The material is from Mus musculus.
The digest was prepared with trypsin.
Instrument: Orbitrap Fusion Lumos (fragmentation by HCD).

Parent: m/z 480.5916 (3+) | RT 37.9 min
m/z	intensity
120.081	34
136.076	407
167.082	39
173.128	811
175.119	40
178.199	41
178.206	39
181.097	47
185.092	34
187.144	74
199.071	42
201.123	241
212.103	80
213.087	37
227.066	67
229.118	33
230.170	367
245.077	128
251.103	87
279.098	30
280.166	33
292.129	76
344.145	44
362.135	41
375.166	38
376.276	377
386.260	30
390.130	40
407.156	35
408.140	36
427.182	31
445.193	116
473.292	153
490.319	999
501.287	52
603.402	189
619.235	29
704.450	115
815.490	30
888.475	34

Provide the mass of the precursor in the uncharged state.
Result 1438.753 Da; calc: (m/z − 1.00728) × 3.

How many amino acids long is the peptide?
It contains 10 residues.

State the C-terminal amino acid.
K (lysine).

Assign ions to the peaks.
136.08 immonium Y
173.13 a2+
201.12 b2+
227.07 ED-H2O internal
229.12 VE internal
230.17 intact tag
245.08 ED internal
251.10 DY-CO internal
279.10 DY internal
292.13 YQ internal
344.15 VED internal
376.28 y1+
390.13 EDY-H2O internal
407.16 DYQ internal
408.14 EDY internal
427.18 b4-H2O+
445.19 b4+
473.29 y2-NH3+
490.32 y2+
603.40 y3+
704.45 y4+
815.49 y5-NH3+

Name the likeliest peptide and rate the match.
TVEDYQTLNK[TMT6plex]
Chance of being right: 99%

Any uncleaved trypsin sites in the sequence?
Count: 0.